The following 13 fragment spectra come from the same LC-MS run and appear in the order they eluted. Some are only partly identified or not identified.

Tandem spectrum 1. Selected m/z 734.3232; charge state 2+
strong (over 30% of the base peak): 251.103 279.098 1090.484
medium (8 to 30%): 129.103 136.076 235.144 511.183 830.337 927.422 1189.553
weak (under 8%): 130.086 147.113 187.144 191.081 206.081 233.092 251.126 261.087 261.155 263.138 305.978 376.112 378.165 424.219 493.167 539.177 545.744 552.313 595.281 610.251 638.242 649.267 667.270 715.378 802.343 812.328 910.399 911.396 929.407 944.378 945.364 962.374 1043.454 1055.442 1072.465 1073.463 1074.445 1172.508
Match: DYVYD(-h2o)DYKYNK (60%) / DYVYDD(-h2o)YKYNK (30%)
The fragments leave the site open.
Observed mass: 1466.632 Da
Identified fragments (top candidate):
y1-H2O: 129.103
y1-NH3: 130.086
immonium Y: 136.076
y1: 147.113
internal YV-CO: 235.144
a2: 251.103
b2-H2O: 261.087
y2: 261.155
internal YV: 263.138
b2: 279.098
internal YD(-h2o)D: 376.112
b3: 378.165
y3: 424.219
internal YD(-h2o)DY: 539.177
y8^2+: 545.744
y4: 552.313
y9^2+: 595.281
a5: 610.251
b5: 638.242
y5: 715.378
y7-NH3: 910.399
y7: 927.422
y8-H2O: 1072.465
y8-NH3: 1073.463
y8: 1090.484
y9: 1189.553

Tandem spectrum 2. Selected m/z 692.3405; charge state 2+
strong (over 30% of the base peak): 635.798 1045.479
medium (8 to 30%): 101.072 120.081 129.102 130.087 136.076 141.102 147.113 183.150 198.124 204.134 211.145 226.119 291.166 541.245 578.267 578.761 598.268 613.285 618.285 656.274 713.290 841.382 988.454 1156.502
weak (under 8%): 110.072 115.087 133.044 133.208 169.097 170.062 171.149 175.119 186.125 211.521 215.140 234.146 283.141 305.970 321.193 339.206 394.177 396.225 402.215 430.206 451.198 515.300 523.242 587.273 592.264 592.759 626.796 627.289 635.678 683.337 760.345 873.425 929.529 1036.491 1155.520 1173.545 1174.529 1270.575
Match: LPQGFK(cam)DFC(cam)SK (65%) / LPQGFKD(cam)FC(cam)SK (5%)
The fragments leave the site open.
Observed mass: 1382.666 Da
Identified fragments (top candidate):
immonium Q: 101.072
immonium F: 120.081
y1-H2O: 129.102
y1-NH3: 130.087
immonium C(cam): 133.044
y1: 147.113
a2: 183.150
internal PQ-CO: 198.124
b2: 211.145
internal PQ: 226.119
y2: 234.146
internal PQG: 283.141
b3-H2O: 321.193
b3: 339.206
y3: 394.177
b4: 396.225
internal PQGF: 430.206
y8^2+: 523.242
y4: 541.245
y9-H2O^2+: 578.267
y9-NH3^2+: 578.761
y9^2+: 587.273
y10-H2O^2+: 626.796
y10-NH3^2+: 627.289
y10^2+: 635.798
y5: 656.274
precursor-H2O^2+: 683.337
y6: 841.382
y7: 988.454
y8: 1045.479
y9-H2O: 1155.520
y9-NH3: 1156.502
y9: 1173.545

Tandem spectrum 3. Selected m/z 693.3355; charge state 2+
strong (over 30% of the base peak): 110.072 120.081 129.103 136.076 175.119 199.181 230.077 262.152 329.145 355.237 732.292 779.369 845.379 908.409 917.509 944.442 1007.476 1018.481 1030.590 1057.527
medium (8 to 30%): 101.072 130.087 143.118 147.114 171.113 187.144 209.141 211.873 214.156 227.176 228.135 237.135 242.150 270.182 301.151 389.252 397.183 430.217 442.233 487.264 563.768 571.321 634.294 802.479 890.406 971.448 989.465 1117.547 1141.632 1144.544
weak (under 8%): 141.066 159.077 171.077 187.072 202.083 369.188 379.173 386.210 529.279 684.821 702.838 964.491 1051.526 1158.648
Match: NDVIVLGN(-nh3)SNDSR (25%) / NDVLVLGN(-nh3)SNDSR (25%) / NDVIVLGNSN(-nh3)DSR (25%)
Observed mass: 1384.656 Da
Identified fragments (top candidate):
y1: 175.119
a2: 202.083
b2: 230.077
y2: 262.152
internal VLG: 270.182
a3: 301.151
b3: 329.145
b4: 442.233
precursor-NH3^2+: 684.821
y7: 732.292
y8: 845.379
y9: 944.442
y10: 1057.527

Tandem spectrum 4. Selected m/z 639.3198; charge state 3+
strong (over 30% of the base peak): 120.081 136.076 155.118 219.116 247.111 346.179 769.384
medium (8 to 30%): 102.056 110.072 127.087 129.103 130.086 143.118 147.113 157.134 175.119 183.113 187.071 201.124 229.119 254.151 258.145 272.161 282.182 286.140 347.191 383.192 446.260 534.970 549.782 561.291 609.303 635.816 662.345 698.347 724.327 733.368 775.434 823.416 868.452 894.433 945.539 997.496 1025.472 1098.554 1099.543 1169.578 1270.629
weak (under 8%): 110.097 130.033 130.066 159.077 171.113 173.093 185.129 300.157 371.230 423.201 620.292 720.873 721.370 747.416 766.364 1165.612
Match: M(ox)VVEGITATEVAHDVAEK at M+1 (99%)
Protein match: Glycerol-3-phosphate dehydrogenase [NAD(P)+] (gpsA, Q182W5)
Species: Clostridioides difficile
Observed mass: 1914.938 Da (M+1 peak)
Order taken from the database: M1-V2, G5-I6, A8-T9, A16-E17
Identified fragments:
immonium E: 102.056
immonium H: 110.072
y1-H2O: 129.103
y2-NH3^2+: 130.066
y1-NH3: 130.086
internal GI-CO: 143.118
y1: 147.113
internal EG-CO: 159.077
internal GI: 171.113
internal TA: 173.093
b2-CH4SO: 183.113
internal EG: 187.071
internal VE-CO: 201.124
a2: 219.116
internal VE: 229.119
b2: 247.111
internal GIT-H2O: 254.151
y2-H2O: 258.145
internal GIT: 272.161
b3-CH4SO: 282.182
internal VEG: 286.140
internal EGI: 300.157
b3: 346.179
y3: 347.191
internal VAHD: 423.201
y4: 446.260
y5: 561.291
y12^2+: 635.816
y6: 698.347
y14^2+: 720.873
y14^2+ M+1: 721.370
y7: 769.384
y8: 868.452
y9: 997.496
y11: 1169.578
y12: 1270.629

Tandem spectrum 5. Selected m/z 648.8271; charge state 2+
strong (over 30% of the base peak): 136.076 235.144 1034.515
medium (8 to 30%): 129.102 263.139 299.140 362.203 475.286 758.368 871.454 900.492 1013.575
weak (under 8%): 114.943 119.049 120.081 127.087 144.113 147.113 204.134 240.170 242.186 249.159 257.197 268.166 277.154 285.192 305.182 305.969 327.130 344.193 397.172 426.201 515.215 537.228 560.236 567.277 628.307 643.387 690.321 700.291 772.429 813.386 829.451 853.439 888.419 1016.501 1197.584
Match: VYYLD(-h2o)GEIGTGK (70%) / VYYLDGE(-h2o)IGTGK (20%)
The fragments leave the site open.
Protein match: ATP/GTP-binding protein (CD630_32980, Q180E2)
Species: Clostridioides difficile
Observed mass: 1295.640 Da
Identified fragments (top candidate):
y1-H2O: 129.102
immonium Y: 136.076
y1: 147.113
y2: 204.134
a2: 235.144
internal YL-CO: 249.159
b2: 263.139
internal YL: 277.154
y3: 305.182
y4-H2O: 344.193
y4: 362.203
internal LD(-h2o)GE: 397.172
b3: 426.201
y5: 475.286
y8: 758.368
y9-H2O: 853.439
y9: 871.454
y10-H2O: 1016.501
y10: 1034.515
y11: 1197.584

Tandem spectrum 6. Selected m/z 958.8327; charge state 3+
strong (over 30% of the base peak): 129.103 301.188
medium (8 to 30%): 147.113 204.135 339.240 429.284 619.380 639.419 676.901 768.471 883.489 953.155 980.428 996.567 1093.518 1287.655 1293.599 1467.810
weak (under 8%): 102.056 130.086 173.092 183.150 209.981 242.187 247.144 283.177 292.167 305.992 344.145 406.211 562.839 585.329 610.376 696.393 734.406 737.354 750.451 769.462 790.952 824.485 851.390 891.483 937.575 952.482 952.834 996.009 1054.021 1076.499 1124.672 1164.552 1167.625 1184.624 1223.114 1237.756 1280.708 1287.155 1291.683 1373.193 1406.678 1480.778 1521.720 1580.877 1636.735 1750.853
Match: KYNTTENEIAELN(deam)DIKLDEPIKPGK at M+1 (90%)
Protein match: Spore coat protein (sipL, Q181G7)
Species: Clostridioides difficile
Observed mass: 2873.476 Da (M+1 peak)
Order taken from the database: T4-E6, P20-I21
Identified fragments:
immonium E: 102.056
y1-H2O: 129.103
y1-NH3: 130.086
y1: 147.113
y2: 204.135
internal IK: 242.187
y3-H2O: 283.177
b2: 292.167
y3: 301.188
internal PIK: 339.240
internal LN(deam)D: 344.145
b3: 406.211
y4: 429.284
y10^2+: 562.839
y11-H2O^2+: 610.376
y11^2+: 619.380
y6: 639.419
y12^2+: 676.901
y13^2+: 734.406
b6: 737.354
y7-H2O: 750.451
y7: 768.471
y14^2+: 790.952
b7: 851.390
y8: 883.489
precursor-H2O^3+: 952.482
precursor-NH3^3+: 952.834
b8: 980.428
b17^2+: 996.009
y9: 996.567
b9-NH3: 1076.499
b9: 1093.518
y10: 1124.672
b10: 1164.552
b21^2+: 1223.114
y11: 1237.756
b22^2+: 1287.155
b22^2+ M+1: 1287.655
y23^2+: 1291.683
b11: 1293.599
y24^2+: 1373.193
b12: 1406.678
y13: 1467.810
b13: 1521.720
y14: 1580.877
b14: 1636.735

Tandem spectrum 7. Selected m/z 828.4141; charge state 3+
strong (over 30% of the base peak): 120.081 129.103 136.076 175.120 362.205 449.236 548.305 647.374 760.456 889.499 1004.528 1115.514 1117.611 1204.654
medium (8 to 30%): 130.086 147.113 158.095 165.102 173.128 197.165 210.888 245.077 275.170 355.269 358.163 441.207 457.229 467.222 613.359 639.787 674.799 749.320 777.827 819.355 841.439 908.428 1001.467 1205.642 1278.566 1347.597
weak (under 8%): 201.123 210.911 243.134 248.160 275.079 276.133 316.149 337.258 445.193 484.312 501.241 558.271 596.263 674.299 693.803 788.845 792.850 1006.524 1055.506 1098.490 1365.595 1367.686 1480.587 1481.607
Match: KLIEENNC(cam)NYSIDEIVVSSGAK at M+1 (99%)
Protein match: Aminotransferase (aspC, Q18CJ7)
Species: Clostridioides difficile
Observed mass: 2482.220 Da (M+1 peak)
Order taken from the database: K1-I3, G20-A21
Identified fragments:
y1-H2O: 129.103
y1-NH3: 130.086
immonium Y: 136.076
y1: 147.113
y2-NH3: 201.123
internal IE: 243.134
internal DE: 245.077
internal NC(cam): 275.079
y3: 275.170
internal SID: 316.149
b3-H2O: 337.258
b3: 355.269
internal IDE: 358.163
y4: 362.205
internal SIDE: 445.193
y5: 449.236
internal DEIV: 457.229
b4: 484.312
b8^2+: 501.241
y6: 548.305
b9^2+: 558.271
b5: 613.359
b10^2+: 639.787
y7: 647.374
b11-H2O^2+: 674.299
b11-NH3^2+: 674.799
y8: 760.456
b13-NH3^2+: 788.845
b7: 841.439
y9: 889.499
b8: 1001.467
y10: 1004.528
b9-NH3: 1098.490
b9: 1115.514
y11: 1117.611
y12: 1204.654
b10: 1278.566
b11-H2O: 1347.597
b11: 1365.595
y13: 1367.686

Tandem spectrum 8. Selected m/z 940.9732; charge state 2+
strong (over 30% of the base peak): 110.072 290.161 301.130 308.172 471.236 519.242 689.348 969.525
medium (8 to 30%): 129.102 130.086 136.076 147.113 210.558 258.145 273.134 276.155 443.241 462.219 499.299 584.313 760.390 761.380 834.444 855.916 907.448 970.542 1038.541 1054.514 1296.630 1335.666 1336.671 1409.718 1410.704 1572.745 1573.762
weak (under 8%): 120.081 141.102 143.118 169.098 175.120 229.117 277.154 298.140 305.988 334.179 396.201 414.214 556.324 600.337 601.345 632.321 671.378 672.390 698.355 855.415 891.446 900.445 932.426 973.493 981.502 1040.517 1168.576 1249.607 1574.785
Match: AVHYINQFFAGIGGEEK at M+1 (99%)
Protein match: Glycine reductase complex component B gamma subunit (Selenocysteine) (grdB, Q185M3)
Species: Clostridioides difficile
Observed mass: 1879.932 Da (M+1 peak)
Order taken from the database: A1-V2, G14-E15
Identified fragments:
immonium H: 110.072
immonium F: 120.081
y1-H2O: 129.102
y1-NH3: 130.086
immonium Y: 136.076
a2: 143.118
y1: 147.113
y2-H2O: 258.145
internal HY-CO: 273.134
y2: 276.155
internal YI: 277.154
b3-H2O: 290.161
internal HY: 301.130
b3: 308.172
internal HYI: 414.214
a4: 443.241
y4: 462.219
b4: 471.236
y5: 519.242
a5: 556.324
b5: 584.313
y6: 632.321
y7: 689.348
b6: 698.355
y8: 760.390
y15^2+: 855.415
y15^2+ M+1: 855.916
y9: 907.448
b8: 973.493
y10: 1054.514
y12: 1296.630
y13: 1409.718
y14: 1572.745

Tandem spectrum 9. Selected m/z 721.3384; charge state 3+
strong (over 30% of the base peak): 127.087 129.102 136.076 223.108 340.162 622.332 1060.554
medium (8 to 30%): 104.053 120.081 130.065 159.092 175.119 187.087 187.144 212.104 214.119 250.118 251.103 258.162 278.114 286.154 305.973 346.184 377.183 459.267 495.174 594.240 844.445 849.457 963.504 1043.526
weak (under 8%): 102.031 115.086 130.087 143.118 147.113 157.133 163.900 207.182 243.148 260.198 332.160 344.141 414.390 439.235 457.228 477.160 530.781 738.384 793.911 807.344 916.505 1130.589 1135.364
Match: SYEDVVNYMPNQVYIGNR at M+1 (98%)
Protein match: Glycine reductase complex component C subunit beta (Protein PC beta) (grdC, Q185M4)
Species: Clostridioides difficile
Observed mass: 2160.993 Da (M+1 peak)
Order taken from the database: S1-Y2, E3-D4, V6-M9, Q12-V13, G16-N17
Identified fragments:
immonium M: 104.053
immonium Y: 136.076
y1: 175.119
internal PN: 212.104
internal VN: 214.119
a2: 223.108
internal NY-CO: 250.118
b2: 251.103
internal NY: 278.114
internal PNQ: 340.162
y3: 346.184
internal VNY: 377.183
y4: 459.267
b4-H2O: 477.160
b4: 495.174
y9^2+: 530.781
b5: 594.240
y5: 622.332
y7: 849.457
y8: 963.504
y9-NH3: 1043.526
y9: 1060.554

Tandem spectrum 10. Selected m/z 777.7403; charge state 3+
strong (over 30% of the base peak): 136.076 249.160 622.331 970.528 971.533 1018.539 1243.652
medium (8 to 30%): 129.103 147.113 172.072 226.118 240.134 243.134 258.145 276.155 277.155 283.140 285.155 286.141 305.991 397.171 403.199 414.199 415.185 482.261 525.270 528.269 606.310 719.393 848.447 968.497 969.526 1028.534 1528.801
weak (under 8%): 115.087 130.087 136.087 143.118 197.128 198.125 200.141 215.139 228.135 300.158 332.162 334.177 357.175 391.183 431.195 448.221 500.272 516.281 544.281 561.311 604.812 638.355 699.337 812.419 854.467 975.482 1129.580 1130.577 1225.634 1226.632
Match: YIGNIEIN(deam)GIPQGLEISKDEK (95%)
Protein match: Dehydrogenase (CD630_32510, Q17ZZ6)
Species: Clostridioides difficile
Observed mass: 2330.199 Da
Order taken from the database: Y1-I2, I5-G9, P11-Q12, G13-E15, S17-K18
Identified fragments:
y1-H2O: 129.103
y1-NH3: 130.087
immonium Y: 136.076
y1: 147.113
internal GN: 172.072
internal PQ-CO: 198.125
internal NI-CO: 200.141
internal IE-CO: 215.139
internal PQ: 226.118
internal NI: 228.135
internal IE: 243.134
a2: 249.160
y2-H2O: 258.145
y2: 276.155
b2: 277.155
internal PQG: 283.140
internal IGN: 285.155
internal IN(deam)G: 286.141
internal GLE: 300.158
b3: 334.177
internal NIE: 357.175
y3: 391.183
internal GNIE: 414.199
internal EIN(deam)G: 415.185
b4-NH3: 431.195
b4: 448.221
internal PQGLE: 525.270
b5-NH3: 544.281
y5: 606.310
y11^2+: 622.331
internal PQGLEI: 638.355
y6: 719.393
b9: 975.482
y9: 1018.539
b19^2+: 1028.534
y10-NH3: 1129.580
y10-NH3 M+1: 1130.577
y11-H2O: 1225.634
y11-NH3: 1226.632
y11: 1243.652

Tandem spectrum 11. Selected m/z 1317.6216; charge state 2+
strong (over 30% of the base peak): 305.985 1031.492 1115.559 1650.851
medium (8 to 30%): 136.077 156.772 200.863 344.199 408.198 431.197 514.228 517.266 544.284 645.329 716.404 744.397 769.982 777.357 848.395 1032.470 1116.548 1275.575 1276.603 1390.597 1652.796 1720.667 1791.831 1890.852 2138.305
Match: VPEGFTIVANTNDC(cam)PVAAMENVER at M+1 (70%) / VPEGFTIVANTN(deam)DC(cam)PVAAMENVER (10%) / VPEGFTIVAN(deam)TNDC(cam)PVAAMENVER (5%)
A deamidated peptide is hard to tell from a heavier isotope of the unmodified one.
Protein match: GMP synthase [glutamine-hydrolyzing] (guaA, Q18CT8)
Species: Clostridioides difficile
Observed mass: 2633.229 Da (M+1 peak)
Identified fragments (top candidate):
y4: 517.266
internal PEGFTI: 645.329
b7: 744.397
y6: 777.357
y7: 848.395
y10: 1115.559
y11: 1275.575
y12: 1390.597

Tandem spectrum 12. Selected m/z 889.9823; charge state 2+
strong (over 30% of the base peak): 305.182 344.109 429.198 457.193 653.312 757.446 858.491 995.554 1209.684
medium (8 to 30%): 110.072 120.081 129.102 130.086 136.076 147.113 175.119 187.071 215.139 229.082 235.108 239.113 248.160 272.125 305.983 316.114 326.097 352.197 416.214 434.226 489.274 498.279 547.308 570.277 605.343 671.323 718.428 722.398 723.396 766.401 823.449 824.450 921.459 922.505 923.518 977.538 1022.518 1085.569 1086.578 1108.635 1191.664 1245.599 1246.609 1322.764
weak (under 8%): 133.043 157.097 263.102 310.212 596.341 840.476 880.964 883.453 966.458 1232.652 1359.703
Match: (fo)-EADLITLHTPLLEGTK (90%)
Observed mass: 1777.950 Da
Order taken from the database: E1-A2, P10-L11
Identified fragments:
immonium H: 110.072
y1-H2O: 129.102
y1-NH3: 130.086
y1: 147.113
internal AD: 187.071
internal IT: 215.139
b2: 229.082
internal HT: 239.113
y2: 248.160
y3: 305.182
a3: 316.114
b3-H2O: 326.097
b3: 344.109
internal TLH: 352.197
y4-H2O: 416.214
a4: 429.198
y4: 434.226
b4: 457.193
y9-H2O^2+: 489.274
y9^2+: 498.279
y5: 547.308
b5: 570.277
y11-H2O^2+: 596.341
y11^2+: 605.343
b6-H2O: 653.312
b6: 671.323
y13^2+: 718.428
y7: 757.446
b14^2+: 766.401
y8-H2O: 840.476
y8: 858.491
b8: 921.459
y9-H2O: 977.538
y9: 995.554
b9: 1022.518
y10: 1108.635
y11-H2O: 1191.664
y11: 1209.684
b11: 1232.652
y12: 1322.764

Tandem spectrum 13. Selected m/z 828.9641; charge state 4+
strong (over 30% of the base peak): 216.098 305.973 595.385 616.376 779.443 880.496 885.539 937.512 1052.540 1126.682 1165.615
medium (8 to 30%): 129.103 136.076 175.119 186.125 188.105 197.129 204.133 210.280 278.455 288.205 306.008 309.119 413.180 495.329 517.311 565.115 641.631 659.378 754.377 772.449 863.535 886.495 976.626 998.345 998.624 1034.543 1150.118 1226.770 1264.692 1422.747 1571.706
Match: GKPVIPATVLLLDGETGEVSAVLDGTYVTQIR at M+1 (90%)
Protein match: Ornithine cyclodeaminase (CD630_05440, Q188Y6)
Species: Clostridioides difficile
Observed mass: 3311.827 Da (M+1 peak)
Order taken from the database: G1-K2, P3-I5, P6-V9, L11-V19, S20-A21, T29-Q30
Identified fragments:
immonium Y: 136.076
y1: 175.119
b2: 186.125
internal PV: 197.129
y2: 288.205
b5: 495.329
y4: 517.311
internal PATVLL: 595.385
y5: 616.376
y6: 779.443
b9: 863.535
y7: 880.496
y8: 937.512
b10: 976.626
y9-H2O: 1034.543
y9: 1052.540
y10: 1165.615
y11: 1264.692
y13: 1422.747

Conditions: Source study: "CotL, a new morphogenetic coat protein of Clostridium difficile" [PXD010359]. The sample was taken from Clostridioides difficile 630. Spore protein pellets in 8 M urea/100 mM NH4HCO3, sonicated, reduced (TCEP), alkylated (iodoacetamide), digested with Lys-C then trypsin, C18 desalted; nLC-1000 coupled to Q Exactive HF, DDA. Recorded for this sample: strain: 630; material: spores; extract: total spore proteins, urea 8 M. Peptides were generated by digestion with trypsin. Instrument and fragmentation method: Q Exactive HF, HCD.